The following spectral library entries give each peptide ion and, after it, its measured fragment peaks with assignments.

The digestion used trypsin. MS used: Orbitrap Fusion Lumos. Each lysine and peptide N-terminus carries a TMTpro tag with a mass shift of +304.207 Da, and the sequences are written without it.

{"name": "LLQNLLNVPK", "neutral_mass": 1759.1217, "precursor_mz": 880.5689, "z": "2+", "msms": [[226.826, 42], [230.170, 14], [305.214, 12, "cleaved tag"], [323.224, 5], [387.243, 4], [390.303, 11, "a1+"], [418.298, 32, "b1+"], [451.321, 16, "y1+"], [452.283, 6], [508.342, 9], [531.381, 21, "b2+"], [548.372, 100, "y2+"], [600.357, 5], [621.427, 5], [647.440, 9, "y3+"], [659.441, 10, "b3+"], [687.387, 5], [745.545, 4], [761.483, 13, "y4+"], [773.482, 24, "b4+"], [796.428, 4], [814.445, 6], [815.451, 7], [858.579, 5], [872.055, 12, "precursor-NH3++"], [874.569, 11, "y5+"], [886.563, 27, "b5+"], [944.645, 4], [945.647, 7], [987.651, 5, "y6+"], [999.651, 19, "b6+"], [1113.693, 38, "b7+"], [1184.767, 5, "a8+"], [1212.757, 25, "b8+"], [1242.672, 4], [1252.746, 4], [1598.988, 6], [1600.971, 6], [1603.000, 6], [1605.001, 21]]}
Confidence in the match: 99%